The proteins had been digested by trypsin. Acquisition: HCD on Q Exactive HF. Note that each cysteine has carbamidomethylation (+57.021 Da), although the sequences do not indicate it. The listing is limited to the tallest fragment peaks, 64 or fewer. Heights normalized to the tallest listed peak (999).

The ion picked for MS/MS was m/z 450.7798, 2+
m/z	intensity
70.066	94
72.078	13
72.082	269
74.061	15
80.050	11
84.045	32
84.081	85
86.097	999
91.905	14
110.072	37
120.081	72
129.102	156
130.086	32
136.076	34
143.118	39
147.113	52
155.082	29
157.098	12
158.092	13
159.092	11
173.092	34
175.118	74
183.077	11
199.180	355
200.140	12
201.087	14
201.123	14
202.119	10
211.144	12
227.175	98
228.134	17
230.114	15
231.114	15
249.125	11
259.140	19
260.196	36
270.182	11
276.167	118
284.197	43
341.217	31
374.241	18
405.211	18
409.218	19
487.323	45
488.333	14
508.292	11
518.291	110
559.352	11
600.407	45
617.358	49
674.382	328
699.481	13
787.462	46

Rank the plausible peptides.
* LLGVLETR, 99%

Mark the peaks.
[(72.08, "imm. V"), (74.06, "imm. T"), (84.05, "imm. E-18"), (86.10, "imm. L/I"), (129.10, "internal GV-28"), (157.10, "internal GV"), (158.09, "y1-17"), (175.12, "y1"), (199.18, "a2"), (227.18, "b2"), (259.14, "y2-17"), (270.18, "internal LGV"), (276.17, "y2"), (284.20, "b3"), (405.21, "y3"), (518.29, "y4"), (617.36, "y5"), (674.38, "y6"), (787.46, "y7")]

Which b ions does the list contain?
b2 and b3.